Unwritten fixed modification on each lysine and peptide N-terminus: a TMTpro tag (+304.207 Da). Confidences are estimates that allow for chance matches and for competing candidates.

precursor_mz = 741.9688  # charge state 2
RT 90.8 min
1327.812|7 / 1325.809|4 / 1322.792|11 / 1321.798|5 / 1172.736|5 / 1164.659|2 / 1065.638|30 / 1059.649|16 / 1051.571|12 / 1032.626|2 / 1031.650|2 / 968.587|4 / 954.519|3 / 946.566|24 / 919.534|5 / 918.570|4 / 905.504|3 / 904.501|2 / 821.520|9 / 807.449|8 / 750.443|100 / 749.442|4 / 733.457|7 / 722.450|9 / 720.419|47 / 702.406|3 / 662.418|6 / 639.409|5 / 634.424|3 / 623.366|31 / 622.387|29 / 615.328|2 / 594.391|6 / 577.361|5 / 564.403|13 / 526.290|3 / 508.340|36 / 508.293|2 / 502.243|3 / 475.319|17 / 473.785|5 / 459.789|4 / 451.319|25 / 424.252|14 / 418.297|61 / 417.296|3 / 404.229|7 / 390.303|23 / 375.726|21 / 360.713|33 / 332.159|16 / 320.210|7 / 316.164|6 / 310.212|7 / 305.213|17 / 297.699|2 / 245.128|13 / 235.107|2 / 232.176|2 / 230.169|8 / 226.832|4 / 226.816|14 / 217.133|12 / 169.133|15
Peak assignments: 451.32 y1; 564.40 y2; 821.52 y4; 968.59 y5; 1065.64 y6; 418.30 b1; 662.42 b3; 733.46 b4; 919.53 b5; 1032.63 b6; 390.30 a1; 634.42 a3; 316.16 int. PFA; 502.24 int. PFAW; 615.33 int. PFAWL; 305.21 tag ion
Assignment: LPFAWLK (98%)
Modified residues: only the fixed ones
Monoisotopic mass: 1481.9256 Da
Precursor error: -1.7 ppm
Share of listed intensity explained: 27%
Cleavages seen: 6 of 6
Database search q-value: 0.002
Neutral mass: 1481.923 Da
Order not shown by the fragments: none
Looks chimeric with: LGFQPVLLPFSPNGK (3+), giving 475.32 b2; 508.34 y2; 622.39 b3; 750.44 b4; 946.57 b6; 1059.65 b7; 1172.74 b8

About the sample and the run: Species of origin: Bdellovibrio bacteriovorus HD100. Sample details: strain: HD100 and K-12 MG1655; material: cell pellet; genotype: wild type; medium: Ca/HEPES buffer. Digestion: trypsin. Mass spectrometer used: Orbitrap Fusion Lumos.